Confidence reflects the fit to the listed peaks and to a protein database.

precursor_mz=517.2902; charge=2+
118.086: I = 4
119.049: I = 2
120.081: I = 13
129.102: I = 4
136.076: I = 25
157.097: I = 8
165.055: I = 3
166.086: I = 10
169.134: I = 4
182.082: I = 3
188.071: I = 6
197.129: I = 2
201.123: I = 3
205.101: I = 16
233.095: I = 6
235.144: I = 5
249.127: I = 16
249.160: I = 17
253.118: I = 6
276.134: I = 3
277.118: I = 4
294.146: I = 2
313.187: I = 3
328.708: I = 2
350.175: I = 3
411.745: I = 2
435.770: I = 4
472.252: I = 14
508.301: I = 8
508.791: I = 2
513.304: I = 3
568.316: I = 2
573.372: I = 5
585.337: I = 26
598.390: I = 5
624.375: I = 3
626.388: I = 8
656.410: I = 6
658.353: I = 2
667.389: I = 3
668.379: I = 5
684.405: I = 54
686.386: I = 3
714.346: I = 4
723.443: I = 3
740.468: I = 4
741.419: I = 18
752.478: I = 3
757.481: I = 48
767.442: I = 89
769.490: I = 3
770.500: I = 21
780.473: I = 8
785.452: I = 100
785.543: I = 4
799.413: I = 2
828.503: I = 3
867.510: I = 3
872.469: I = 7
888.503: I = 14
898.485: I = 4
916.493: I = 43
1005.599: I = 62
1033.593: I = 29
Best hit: TRVDLVTMV
P(correct): 0.99
PTMs: none; Precursor error: +2.0 ppm; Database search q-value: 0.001; Protein match: Glutamine-dependent NAD(+) synthetase (NADSYN1, Q6IA69); Residues: 211-219; Taxon: Homo sapiens; Observed mass: 1032.566 Da; Stretches of unproven order: T1-D4
Annotated peaks: y1 (118.086), internal VT (201.123), internal TM-CO (205.101), internal TM (233.095), y2 (249.127), y3 (350.175), b4 (472.252), b5 (585.337), a6 (656.410), b6 (684.405), b7-H2O (767.442), b7 (785.452), a8 (888.503), b8-H2O (898.485), b8 (916.493)

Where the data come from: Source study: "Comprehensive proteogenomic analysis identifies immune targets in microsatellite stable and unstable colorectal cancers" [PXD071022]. Species sampled: Homo sapiens. Sample conditions: material: primary tumor tissue (colon); clinical group: colorectal adenocarcinoma; extract: HLA class I peptides (W6/32 immunoprecipitation). No digest: the peptides were measured without adding a protease. The measurements were made on Orbitrap Ascend.